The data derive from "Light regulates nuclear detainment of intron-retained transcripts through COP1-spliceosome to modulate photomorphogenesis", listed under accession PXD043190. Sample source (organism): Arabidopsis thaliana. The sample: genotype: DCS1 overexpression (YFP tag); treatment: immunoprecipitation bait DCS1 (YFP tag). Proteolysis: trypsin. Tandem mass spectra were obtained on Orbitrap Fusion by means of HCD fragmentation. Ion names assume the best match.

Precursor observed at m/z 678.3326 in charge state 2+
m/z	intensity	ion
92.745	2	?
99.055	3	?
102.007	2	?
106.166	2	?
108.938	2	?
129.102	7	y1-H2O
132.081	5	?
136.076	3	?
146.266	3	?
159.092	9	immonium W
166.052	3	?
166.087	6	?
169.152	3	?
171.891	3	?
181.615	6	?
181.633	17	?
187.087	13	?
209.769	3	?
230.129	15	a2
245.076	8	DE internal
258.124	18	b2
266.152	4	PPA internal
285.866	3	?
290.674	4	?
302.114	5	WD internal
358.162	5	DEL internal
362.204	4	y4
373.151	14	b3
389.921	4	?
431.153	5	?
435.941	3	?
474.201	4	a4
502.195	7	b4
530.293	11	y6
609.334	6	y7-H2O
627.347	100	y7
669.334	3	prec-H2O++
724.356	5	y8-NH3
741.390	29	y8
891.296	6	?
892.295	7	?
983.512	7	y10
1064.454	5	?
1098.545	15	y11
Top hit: AWDELNPPAASGK
ID confidence: 99%
Other candidates: -
PTMs: none | Molecular formula: C60H90N16O20 | Monoisotopic mass: 1354.6517 Da | Error: -0.8 ppm | Explained intensity: 71% | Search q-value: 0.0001 | Protein: UDP-arabinopyranose mutase 2 (RGP2, Q9LFW1) | Protein positions: 347-359 | Measured neutral mass: 1354.651 Da | Termini: one end was not made by the enzyme | Order not fixed by the main ion series: A1-W2, P8-A9, A10-K13